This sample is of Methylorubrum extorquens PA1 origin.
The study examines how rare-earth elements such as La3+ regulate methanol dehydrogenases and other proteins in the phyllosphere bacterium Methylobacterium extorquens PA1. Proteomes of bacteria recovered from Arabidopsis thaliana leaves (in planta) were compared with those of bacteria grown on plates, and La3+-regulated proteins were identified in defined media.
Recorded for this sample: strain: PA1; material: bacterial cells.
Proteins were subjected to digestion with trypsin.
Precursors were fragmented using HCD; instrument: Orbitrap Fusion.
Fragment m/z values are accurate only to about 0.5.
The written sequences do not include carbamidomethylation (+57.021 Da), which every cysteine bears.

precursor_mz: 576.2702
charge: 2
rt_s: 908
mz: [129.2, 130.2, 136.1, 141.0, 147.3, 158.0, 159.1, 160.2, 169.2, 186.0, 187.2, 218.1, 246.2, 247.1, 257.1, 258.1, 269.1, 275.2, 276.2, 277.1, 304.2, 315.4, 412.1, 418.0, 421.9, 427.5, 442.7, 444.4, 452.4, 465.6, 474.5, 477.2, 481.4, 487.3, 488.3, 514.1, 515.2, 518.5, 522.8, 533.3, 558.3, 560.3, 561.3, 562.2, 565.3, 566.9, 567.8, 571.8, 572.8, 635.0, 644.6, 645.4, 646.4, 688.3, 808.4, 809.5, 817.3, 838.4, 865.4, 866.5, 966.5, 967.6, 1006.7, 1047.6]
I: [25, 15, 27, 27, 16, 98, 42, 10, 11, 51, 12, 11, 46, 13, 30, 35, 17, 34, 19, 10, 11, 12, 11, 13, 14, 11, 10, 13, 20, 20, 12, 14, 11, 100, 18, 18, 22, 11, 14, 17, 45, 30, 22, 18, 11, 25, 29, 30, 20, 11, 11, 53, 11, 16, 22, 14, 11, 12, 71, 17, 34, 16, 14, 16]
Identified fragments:
y1 +K 147.3
y2 +Q 275.2
y4 +PD 487.3
y5 +A 558.3
y6 +S 645.4
y7 +Y 808.4
y8 +G 865.4
y9 +T 966.5
b2 +NA 186.0
b3-H2O 269.1
a2 158.0
immonium Y 136.1
y4 M+1 488.3
y6 M+1 646.4
y7 M+1 809.5
y8 M+1 866.5
y9 M+1 967.6
Best candidate: NATGYSAPDQK
Match confidence: confident
Molecular formula: C48H74N14O19 | Calculated mass: 1150.5255 Da | Share of listed intensity explained: 43%